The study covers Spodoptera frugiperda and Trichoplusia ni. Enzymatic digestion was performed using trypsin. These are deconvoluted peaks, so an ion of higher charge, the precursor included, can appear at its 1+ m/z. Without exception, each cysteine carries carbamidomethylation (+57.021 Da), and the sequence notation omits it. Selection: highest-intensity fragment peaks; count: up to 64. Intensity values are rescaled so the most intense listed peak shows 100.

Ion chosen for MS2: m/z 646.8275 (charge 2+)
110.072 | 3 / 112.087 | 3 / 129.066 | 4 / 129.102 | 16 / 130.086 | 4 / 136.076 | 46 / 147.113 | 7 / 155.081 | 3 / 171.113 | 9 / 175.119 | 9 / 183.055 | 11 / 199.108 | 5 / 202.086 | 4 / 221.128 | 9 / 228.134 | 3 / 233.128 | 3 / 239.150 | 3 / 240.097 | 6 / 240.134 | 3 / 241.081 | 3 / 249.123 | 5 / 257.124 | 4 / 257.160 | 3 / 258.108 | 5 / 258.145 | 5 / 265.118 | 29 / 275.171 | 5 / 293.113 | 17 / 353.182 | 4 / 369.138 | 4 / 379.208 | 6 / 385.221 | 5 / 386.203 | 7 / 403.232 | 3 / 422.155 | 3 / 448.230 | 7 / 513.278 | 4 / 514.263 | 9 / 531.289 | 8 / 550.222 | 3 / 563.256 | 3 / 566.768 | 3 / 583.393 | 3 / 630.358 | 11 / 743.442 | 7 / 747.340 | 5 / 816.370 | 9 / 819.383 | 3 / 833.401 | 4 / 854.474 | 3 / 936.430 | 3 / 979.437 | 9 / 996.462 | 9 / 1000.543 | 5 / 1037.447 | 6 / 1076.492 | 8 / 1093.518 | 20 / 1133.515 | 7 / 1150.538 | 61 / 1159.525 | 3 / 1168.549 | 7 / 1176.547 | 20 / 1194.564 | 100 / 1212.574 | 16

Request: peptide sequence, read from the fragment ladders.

The precursor at m/z 646.8275, charge 2+, has a neutral mass of 1291.640 Da.

y series | from C-terminus | start H2O + H+ (19.018):
y1 147.113: +128.095 = K
y2 275.171: +128.058 = Q
y3 403.232: +128.061 = Q
y4 531.289: +128.057 = Q
y5 630.358: +99.069 = V
y6 743.442: +113.084 = L/I
y8 1000.543: +257.101 = a mass that would fit A + W, or C(+57.02) + P, or E + Q
Step from the final y ion to the whole peptide (MH+): 292.10 = a mass that would fit E + Y

Beginning at a proton (1.007), read the b ions from the N-terminus:
b2 293.113: +292.106 = a mass that would fit E + Y
b3 422.155: +129.042 = E
b4 550.222: +128.067 = Q

So far the sequence reads <292.106>EQLVQQQK, with masses in place of the unread parts. L = Leu or Ile.

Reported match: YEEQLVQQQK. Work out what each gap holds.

YE accounts for the 292.106 gap (calc. 292.106).
The whole peptide comes to 1291.641 Da, against 1291.640 measured.

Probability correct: 0.99
Peak assignments:
129.102  y1-H2O
130.086  y1-NH3
136.076  immonium Y
147.113  y1
257.160  y2-H2O
258.145  y2-NH3
265.118  a2
275.171  y2
293.113  b2
385.221  y3-H2O
386.203  y3-NH3
403.232  y3
422.155  b3
513.278  y4-H2O
514.263  y4-NH3
531.289  y4
550.222  b4
630.358  y5
743.442  y6
854.474  y7-NH3
1000.543  y8